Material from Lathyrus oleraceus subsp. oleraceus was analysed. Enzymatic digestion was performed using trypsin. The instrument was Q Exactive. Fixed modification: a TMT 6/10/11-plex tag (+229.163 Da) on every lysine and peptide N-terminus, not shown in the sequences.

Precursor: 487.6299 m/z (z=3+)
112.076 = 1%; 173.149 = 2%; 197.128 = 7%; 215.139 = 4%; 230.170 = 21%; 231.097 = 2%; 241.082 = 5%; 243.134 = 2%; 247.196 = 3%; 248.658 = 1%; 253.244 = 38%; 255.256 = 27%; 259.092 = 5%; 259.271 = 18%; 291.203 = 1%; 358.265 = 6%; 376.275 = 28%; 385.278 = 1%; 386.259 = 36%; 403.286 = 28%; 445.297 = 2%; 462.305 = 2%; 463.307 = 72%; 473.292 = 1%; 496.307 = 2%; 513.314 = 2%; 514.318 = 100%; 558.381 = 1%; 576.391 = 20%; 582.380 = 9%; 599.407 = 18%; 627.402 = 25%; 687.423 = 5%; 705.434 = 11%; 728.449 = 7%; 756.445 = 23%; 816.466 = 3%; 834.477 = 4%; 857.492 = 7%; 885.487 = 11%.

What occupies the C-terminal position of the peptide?
Lysine (K).

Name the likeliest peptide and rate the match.
RQLEELSK [90%]

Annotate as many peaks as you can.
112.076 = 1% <?>; 173.149 = 2% <?>; 197.128 = 7% <?>; 215.139 = 4% <?>; 230.170 = 21% <whole tag>; 231.097 = 2% <?>; 241.082 = 5% <?>; 243.134 = 2% <?>; 247.196 = 3% <?>; 248.658 = 1% <?>; 253.244 = 38% <?>; 255.256 = 27% <?>; 259.092 = 5% <?>; 259.271 = 18% <?>; 291.203 = 1% <?>; 358.265 = 6% <y1-H2O>; 376.275 = 28% <y1>; 385.278 = 1% <?>; 386.259 = 36% <?>; 403.286 = 28% <?>; 445.297 = 2% <y2-H2O>; 462.305 = 2% <?>; 463.307 = 72% <y2>; 473.292 = 1% <?>; 496.307 = 2% <?>; 513.314 = 2% <?>; 514.318 = 100% <?>; 558.381 = 1% <y3-H2O>; 576.391 = 20% <y3>; 582.380 = 9% <?>; 599.407 = 18% <?>; 627.402 = 25% <?>; 687.423 = 5% <y4-H2O>; 705.434 = 11% <y4>; 728.449 = 7% <?>; 756.445 = 23% <?>; 816.466 = 3% <y5-H2O>; 834.477 = 4% <y5>; 857.492 = 7% <?>; 885.487 = 11% <?>.